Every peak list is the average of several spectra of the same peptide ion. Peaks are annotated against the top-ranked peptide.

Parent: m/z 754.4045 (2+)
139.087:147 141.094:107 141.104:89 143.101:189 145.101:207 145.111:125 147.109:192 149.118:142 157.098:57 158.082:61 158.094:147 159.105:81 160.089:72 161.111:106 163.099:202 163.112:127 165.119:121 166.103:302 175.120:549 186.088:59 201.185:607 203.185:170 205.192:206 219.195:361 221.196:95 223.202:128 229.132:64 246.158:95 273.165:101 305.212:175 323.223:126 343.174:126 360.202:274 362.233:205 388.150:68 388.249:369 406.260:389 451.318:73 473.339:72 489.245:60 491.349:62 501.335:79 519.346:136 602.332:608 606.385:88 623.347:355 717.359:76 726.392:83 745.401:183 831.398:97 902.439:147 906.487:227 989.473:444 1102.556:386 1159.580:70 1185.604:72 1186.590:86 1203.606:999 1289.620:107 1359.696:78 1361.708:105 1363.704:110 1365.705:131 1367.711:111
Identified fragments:
* 175.120 = y1 +R
* 246.158 = y2 +A
* 360.202 = y3 +N
* 489.245 = y4 +E
* 602.332 = y5 +L
* 717.359 = y6 +D
* 831.398 = y7 +N
* 902.439 = y8 +A
* 989.473 = y9 +S
* 1102.556 = y10 +I
* 406.260 = b1 +[iTRAQ8plex]-T
* 519.346 = b2 +I
* 606.385 = b3 +S
* 906.487 = b6 +AND
* 158.094 = y1-NH3
* 229.132 = y2-NH3
* 343.174 = y3-NH3
* 501.335 = b2-H2O
* 491.349 = a2
* 745.401 = precursor-H2O^2+
* 388.150 = SAND internal
* 305.212 = whole tag
First choice: [iTRAQ8plex]-TISANDLENAR, 99%
Modified residues: an iTRAQ 8-plex tag on the N-terminus
Elemental formula: C55[13C]7H106N19[15N]O23

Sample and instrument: Sample source (organism): Escherichia coli. Fragmentation used: HCD.